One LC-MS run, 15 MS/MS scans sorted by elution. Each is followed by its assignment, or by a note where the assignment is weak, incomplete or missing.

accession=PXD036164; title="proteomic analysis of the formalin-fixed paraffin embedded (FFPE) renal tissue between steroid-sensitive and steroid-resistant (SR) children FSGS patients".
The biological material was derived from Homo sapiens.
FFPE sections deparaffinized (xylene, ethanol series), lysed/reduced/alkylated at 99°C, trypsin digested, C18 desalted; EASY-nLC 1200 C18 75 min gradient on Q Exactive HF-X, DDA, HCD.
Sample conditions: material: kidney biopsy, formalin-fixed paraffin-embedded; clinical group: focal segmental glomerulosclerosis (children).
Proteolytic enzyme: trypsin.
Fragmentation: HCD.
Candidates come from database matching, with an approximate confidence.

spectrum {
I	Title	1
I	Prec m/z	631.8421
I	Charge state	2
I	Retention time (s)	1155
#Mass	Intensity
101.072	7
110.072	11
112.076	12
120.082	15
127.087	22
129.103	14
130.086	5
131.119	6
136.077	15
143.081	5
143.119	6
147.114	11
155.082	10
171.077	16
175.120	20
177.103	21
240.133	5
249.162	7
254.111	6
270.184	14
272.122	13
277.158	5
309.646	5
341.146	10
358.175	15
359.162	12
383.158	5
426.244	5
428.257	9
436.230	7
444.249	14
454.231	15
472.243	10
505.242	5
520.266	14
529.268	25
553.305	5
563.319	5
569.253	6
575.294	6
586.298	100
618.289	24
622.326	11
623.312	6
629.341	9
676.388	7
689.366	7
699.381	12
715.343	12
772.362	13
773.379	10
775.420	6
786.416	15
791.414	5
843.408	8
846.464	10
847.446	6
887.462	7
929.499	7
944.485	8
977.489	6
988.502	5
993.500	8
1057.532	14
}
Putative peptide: IK[+27.9949]M[+15.9949]ATADEIVK (less likely)
Matched peaks: 129.103 = y1-18, 130.086 = y1-17, 147.114 = y1, 270.184 = b2, 359.162 = int(ATAD), 575.294 = y10(2+), 775.420 = y7, 846.464 = y8, 929.499 = y9-64, 993.500 = y9

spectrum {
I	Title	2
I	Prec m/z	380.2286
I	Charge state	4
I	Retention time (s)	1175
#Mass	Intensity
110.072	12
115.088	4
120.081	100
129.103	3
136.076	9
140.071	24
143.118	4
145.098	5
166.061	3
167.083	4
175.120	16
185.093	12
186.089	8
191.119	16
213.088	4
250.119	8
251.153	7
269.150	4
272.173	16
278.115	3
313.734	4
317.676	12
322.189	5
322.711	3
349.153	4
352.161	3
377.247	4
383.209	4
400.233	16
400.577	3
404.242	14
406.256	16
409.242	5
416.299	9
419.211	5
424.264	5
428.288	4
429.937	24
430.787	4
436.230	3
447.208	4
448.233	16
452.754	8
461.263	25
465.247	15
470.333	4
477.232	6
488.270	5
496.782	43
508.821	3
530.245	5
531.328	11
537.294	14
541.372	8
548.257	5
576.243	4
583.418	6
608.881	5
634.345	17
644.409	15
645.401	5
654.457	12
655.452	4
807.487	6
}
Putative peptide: ETASLK[+28.0313]LLPHQPR (highly likely)
Matched peaks: 110.072 = Imm-H, 175.120 = y1, 213.088 = b2-18, 269.150 = y4(2+), 272.173 = y2, 317.676 = y5(2+), 377.247 = y9(3+), 383.209 = y3-17, 400.233 = y3, 406.256 = y10(3+), 428.288 = int(ASLK[+28.0313]), 429.937 = y11(3+), 470.333 = int(SLK[+28.0313]L), 508.821 = y8(2+), 537.294 = y4, 608.881 = y10(2+), 634.345 = y5

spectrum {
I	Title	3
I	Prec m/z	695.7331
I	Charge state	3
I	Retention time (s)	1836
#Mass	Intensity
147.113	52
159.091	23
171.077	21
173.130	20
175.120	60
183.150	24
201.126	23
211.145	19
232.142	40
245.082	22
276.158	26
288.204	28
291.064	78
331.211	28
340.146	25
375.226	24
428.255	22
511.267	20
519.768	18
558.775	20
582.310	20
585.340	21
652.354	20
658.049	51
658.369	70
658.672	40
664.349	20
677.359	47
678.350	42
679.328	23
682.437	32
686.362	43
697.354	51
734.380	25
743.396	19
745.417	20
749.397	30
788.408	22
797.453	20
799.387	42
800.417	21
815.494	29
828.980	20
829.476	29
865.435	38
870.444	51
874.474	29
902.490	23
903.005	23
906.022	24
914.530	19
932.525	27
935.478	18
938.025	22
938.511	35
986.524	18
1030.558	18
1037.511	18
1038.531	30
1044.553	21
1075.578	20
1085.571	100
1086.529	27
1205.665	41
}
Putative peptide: IPAM[+15.9949]TIAK[+28.0313]NAGVEGSLIVEK (less likely)
Matched peaks: 147.113 = y1, 183.150 = a2, 211.145 = b2, 276.158 = y2, 375.226 = y3, 734.380 = b15-17(2+), 828.980 = y16(2+), 829.476 = y16(2+) 13C, 874.474 = y8, 902.490 = y17(2+), 906.022 = y18-64(2+), 938.025 = y18(2+), 986.524 = y19(2+), 1030.558 = y10

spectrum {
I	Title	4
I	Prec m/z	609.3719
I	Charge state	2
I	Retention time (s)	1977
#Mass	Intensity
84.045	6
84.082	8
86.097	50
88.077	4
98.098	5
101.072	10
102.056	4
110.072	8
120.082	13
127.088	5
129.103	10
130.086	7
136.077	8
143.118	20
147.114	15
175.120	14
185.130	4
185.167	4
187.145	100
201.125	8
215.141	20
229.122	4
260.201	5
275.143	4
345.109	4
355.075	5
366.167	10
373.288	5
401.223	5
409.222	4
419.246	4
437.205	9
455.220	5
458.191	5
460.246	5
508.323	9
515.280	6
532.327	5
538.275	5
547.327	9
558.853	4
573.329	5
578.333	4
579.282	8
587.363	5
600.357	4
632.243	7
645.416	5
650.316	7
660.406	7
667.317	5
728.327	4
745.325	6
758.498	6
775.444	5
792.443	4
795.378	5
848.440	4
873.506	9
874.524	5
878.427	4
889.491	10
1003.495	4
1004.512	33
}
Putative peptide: TTK[+14.0157]DIILPFR (about even); or TTKD[+14.0157]IILPFR (less likely)
The peaks do not settle the modification site.
Matched peaks (best match): 86.097 = Imm-L/I, 120.082 = Imm-F, 175.120 = y1, 419.246 = y3, 460.246 = b4, 508.323 = y8(2+), 532.327 = y4, 558.853 = y9(2+), 573.329 = b5, 600.357 = parent-18(2+), 645.416 = y5, 758.498 = y6

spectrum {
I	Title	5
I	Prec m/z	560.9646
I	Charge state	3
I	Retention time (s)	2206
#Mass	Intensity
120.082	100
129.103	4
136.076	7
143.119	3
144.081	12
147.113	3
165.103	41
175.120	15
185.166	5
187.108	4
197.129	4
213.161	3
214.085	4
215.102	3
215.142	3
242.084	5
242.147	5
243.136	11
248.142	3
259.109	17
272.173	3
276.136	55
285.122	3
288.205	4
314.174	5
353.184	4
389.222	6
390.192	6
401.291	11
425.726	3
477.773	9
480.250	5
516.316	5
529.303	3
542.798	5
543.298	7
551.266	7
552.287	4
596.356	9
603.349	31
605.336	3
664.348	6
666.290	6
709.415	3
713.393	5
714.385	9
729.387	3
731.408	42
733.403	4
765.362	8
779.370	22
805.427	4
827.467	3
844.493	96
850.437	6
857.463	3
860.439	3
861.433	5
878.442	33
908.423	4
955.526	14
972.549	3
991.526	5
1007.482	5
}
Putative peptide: no confident match

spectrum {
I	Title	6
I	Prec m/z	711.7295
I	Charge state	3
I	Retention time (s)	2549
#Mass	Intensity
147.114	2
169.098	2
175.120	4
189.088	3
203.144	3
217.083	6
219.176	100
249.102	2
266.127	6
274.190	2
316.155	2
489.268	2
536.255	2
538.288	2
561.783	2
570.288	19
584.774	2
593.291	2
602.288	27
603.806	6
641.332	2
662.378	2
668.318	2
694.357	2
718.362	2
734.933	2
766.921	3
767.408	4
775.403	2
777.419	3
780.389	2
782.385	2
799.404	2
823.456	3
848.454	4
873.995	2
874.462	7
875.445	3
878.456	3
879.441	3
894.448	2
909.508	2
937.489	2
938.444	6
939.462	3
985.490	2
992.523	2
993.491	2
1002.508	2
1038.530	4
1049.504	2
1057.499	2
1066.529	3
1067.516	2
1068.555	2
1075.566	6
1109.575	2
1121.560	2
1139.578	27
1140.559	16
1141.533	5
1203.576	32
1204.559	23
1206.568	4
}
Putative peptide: SEVATLTAAGK[+28.0313]EVM[+15.9949]LVGIGDK (less likely)
Matched peaks: 147.114 = y1, 189.088 = a2, 217.083 = b2, 316.155 = b3, 489.268 = y5, 766.921 = y15(2+), 823.456 = y16(2+), 848.454 = y8, 873.995 = y17(2+), 909.508 = y18(2+)

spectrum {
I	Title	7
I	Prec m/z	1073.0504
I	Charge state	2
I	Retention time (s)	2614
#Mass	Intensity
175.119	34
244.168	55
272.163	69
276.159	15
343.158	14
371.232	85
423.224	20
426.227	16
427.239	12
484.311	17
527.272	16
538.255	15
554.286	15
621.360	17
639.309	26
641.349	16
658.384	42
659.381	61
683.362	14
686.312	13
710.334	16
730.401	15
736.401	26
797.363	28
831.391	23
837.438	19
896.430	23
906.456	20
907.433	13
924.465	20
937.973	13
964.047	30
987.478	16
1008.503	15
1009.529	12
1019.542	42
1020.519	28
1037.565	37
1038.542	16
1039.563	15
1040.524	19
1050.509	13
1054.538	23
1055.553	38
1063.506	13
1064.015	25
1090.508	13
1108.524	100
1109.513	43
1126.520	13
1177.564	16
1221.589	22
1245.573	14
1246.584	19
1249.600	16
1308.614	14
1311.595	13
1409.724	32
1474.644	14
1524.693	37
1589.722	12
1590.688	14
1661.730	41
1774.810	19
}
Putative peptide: [+57.0215]-TIVLHDTSLPDVSATDFEK (more likely than not)
Matched peaks: 244.168 = a2, 272.163 = b2, 276.159 = y2, 371.232 = b3, 423.224 = y3, 484.311 = b4, 538.255 = y4, 621.360 = b5, 639.309 = y5, 710.334 = y6, 736.401 = b6, 797.363 = y7, 831.391 = y15(2+), 837.438 = b7, 896.430 = y8, 906.456 = b8-18, 924.465 = b8, 1019.542 = b9-18, 1037.565 = b9, 1064.015 = parent-18(2+), 1090.508 = y10-18, 1108.524 = y10, 1221.589 = y11, 1308.614 = y12, 1524.693 = y14

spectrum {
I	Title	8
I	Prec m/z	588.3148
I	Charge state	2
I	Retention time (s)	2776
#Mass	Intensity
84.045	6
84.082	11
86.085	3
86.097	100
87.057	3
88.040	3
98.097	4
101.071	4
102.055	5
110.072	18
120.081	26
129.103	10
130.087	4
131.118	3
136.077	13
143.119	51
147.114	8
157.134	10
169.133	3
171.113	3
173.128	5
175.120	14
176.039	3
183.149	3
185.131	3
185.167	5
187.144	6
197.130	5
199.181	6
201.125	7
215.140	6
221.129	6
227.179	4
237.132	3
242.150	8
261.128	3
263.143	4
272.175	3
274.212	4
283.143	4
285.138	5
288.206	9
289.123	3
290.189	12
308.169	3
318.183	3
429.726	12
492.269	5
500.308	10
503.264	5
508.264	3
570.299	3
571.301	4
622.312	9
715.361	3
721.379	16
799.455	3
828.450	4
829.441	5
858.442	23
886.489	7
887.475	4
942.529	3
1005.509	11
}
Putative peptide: [+57.0215]-IFHVNWFR (highly likely)
Matched peaks: 86.097 = Imm-L/I, 87.057 = Imm-N, 110.072 = Imm-H, 120.081 = Imm-F, 143.119 = a1, 171.113 = b1, 175.120 = y1, 285.138 = int(FH), 290.189 = a2, 318.183 = b2, 429.726 = y6(2+), 503.264 = y7(2+), 508.264 = y3, 622.312 = y4, 721.379 = y5, 858.442 = y6, 1005.509 = y7

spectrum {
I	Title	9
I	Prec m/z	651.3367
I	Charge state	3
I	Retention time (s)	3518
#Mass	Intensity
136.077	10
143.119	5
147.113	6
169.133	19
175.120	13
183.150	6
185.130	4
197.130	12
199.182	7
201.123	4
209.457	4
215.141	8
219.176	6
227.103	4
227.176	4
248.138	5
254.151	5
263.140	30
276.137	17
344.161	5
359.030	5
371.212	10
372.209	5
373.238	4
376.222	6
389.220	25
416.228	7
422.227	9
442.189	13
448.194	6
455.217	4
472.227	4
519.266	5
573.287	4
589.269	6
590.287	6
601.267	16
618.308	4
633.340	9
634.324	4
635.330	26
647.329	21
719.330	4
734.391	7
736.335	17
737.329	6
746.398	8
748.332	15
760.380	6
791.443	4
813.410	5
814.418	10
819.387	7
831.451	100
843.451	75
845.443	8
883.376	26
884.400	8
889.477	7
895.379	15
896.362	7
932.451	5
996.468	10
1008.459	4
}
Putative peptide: [+27.9949]-LAMQEFM[+15.9949]ILPVGAANFR (more likely than not)
Matched peaks: 175.120 = y1, 185.130 = a2, 254.151 = int(PVG), 344.161 = b3, 416.228 = y8(2+), 472.227 = b4, 601.267 = b5, 618.308 = y6-17, 635.330 = y6, 734.391 = y7, 748.332 = b6, 814.418 = y8-17, 831.451 = y8, 895.379 = b7, 1008.459 = b8

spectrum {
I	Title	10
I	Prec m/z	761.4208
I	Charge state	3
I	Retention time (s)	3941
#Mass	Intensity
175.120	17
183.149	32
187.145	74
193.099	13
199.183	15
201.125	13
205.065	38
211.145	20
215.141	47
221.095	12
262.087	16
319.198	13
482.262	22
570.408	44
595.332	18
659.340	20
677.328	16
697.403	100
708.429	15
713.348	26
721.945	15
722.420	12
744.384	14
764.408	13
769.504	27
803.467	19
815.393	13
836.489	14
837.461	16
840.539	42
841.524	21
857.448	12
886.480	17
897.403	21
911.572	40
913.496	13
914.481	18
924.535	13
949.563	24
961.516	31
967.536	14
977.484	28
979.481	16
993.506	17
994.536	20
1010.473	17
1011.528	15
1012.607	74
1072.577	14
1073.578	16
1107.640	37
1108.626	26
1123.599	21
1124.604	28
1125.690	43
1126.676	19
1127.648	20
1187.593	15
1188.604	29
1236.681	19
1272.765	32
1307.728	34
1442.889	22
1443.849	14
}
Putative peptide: M[+15.9949]GGSSGALYGLFLTAAAQPLK[+14.0157]AK (more likely than not); or M[+15.9949]GGSSGALYGLFLTAAAQPLKAK[+14.0157] (less likely)
The peaks do not settle the modification site.
Matched peaks (best match): 201.125 = y2-17, 205.065 = b2, 262.087 = b3, 570.408 = y5, 721.945 = y14(2+), 769.504 = y7, 803.467 = y15(2+), 840.539 = y8, 911.572 = y9, 1010.473 = b11, 1012.607 = y10, 1125.690 = y11, 1272.765 = y12, 1442.889 = y14

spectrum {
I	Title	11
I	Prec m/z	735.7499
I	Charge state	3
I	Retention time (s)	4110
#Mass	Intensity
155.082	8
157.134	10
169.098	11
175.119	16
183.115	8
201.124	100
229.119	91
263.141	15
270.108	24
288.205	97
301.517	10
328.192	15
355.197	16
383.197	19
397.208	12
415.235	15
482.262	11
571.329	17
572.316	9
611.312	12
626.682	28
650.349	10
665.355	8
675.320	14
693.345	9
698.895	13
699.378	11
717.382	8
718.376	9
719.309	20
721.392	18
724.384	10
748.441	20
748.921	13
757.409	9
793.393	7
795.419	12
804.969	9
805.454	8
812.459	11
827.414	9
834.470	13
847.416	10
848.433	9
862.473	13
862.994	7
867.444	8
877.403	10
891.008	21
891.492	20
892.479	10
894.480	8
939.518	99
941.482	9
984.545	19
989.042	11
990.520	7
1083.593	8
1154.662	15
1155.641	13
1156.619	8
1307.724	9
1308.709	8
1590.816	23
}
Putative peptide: unknown

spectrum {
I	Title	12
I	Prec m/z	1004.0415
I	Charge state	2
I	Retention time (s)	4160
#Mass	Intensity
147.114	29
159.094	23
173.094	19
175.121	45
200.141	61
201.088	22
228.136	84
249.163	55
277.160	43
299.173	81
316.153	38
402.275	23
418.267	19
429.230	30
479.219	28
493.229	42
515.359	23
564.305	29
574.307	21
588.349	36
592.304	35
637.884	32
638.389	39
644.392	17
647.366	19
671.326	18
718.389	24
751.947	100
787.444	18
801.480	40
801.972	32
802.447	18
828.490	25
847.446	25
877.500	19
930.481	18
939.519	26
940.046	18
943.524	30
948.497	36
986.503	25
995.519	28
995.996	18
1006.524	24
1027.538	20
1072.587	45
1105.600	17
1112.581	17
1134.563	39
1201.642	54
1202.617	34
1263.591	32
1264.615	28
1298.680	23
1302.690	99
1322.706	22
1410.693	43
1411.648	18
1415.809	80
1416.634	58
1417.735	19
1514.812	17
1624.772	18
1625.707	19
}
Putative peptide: none found

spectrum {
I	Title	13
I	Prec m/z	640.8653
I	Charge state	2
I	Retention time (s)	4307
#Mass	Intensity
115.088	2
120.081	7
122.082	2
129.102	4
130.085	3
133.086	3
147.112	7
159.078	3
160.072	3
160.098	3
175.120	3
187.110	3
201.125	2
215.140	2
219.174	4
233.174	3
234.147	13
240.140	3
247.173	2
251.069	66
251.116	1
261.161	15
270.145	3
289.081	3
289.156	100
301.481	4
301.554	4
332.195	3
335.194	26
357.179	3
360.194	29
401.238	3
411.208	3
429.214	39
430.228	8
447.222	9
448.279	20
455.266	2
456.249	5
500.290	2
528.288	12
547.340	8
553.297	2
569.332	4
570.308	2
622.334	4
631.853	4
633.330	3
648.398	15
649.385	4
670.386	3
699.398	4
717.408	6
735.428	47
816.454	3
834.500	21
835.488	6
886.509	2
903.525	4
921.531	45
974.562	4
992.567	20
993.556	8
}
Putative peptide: [+27.9949]-FLASVSTVLTSK (highly likely)
Matched peaks: 120.081 = Imm-F, 129.102 = y1-18, 130.085 = y1-17, 147.112 = y1, 159.078 = int(AS), 187.110 = int(SV), 201.125 = int(TV), 215.140 = int(LT), 234.147 = y2, 261.161 = a2, 289.156 = b2, 332.195 = a3, 335.194 = y3, 360.194 = b3, 429.214 = b4-18, 447.222 = b4, 448.279 = y4, 528.288 = b5-18, 547.340 = y5, 631.853 = parent-18(2+), 633.330 = b6, 648.398 = y6, 717.408 = y7-18, 735.428 = y7, 834.500 = y8, 903.525 = y9-18, 921.531 = y9, 974.562 = y10-18, 992.567 = y10

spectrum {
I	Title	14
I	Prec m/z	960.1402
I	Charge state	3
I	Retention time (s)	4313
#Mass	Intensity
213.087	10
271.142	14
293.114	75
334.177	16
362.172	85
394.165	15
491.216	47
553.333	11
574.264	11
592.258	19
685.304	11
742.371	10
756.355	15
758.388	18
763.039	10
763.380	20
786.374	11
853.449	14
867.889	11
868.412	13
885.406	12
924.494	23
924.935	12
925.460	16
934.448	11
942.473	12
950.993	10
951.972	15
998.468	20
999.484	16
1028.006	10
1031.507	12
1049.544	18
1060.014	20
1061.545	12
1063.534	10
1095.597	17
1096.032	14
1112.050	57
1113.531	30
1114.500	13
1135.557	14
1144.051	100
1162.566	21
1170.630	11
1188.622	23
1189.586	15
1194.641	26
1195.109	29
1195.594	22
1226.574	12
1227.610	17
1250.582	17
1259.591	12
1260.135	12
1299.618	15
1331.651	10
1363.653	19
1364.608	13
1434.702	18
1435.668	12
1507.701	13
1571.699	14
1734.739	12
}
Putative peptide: [+27.9949]-GIYETPAGTILYHAHLDIEAFTM[+15.9949]DR (about even)
Matched peaks: 334.177 = a3, 362.172 = b3, 394.165 = int(YET), 491.216 = b4, 553.333 = int(PAGTIL), 592.258 = b5, 685.304 = y5, 758.388 = b14(2+), 786.374 = y13(2+), 867.889 = y14(2+), 998.468 = y8, 1031.507 = b10, 1060.014 = y18(2+), 1135.557 = y20-17(2+), 1144.051 = y20(2+), 1226.574 = y10, 1250.582 = y22-17(2+), 1331.651 = y23-18(2+), 1363.653 = y11, 1571.699 = y13

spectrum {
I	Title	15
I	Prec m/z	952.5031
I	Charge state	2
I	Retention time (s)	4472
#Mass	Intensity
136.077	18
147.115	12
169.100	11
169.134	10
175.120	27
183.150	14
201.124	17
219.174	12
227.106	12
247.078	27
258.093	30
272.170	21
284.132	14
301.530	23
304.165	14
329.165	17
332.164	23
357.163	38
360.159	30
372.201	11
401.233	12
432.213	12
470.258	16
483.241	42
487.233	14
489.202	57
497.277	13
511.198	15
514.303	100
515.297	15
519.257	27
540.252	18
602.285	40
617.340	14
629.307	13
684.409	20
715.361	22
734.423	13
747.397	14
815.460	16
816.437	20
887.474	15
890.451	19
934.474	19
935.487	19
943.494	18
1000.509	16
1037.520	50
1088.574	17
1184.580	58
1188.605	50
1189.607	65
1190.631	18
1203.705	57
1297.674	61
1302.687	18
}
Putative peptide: [+27.9949]-M[+15.9949]ALELLTQEFGIPIER (highly likely)
Matched peaks: 175.120 = y1, 247.078 = b2, 304.165 = y2, 332.164 = a3, 360.159 = b3, 489.202 = b4, 497.277 = y4-17, 514.303 = y4, 602.285 = b5, 684.409 = y6, 715.361 = b6, 943.494 = parent-18(2+), 1088.574 = y9, 1189.607 = y10, 1302.687 = y11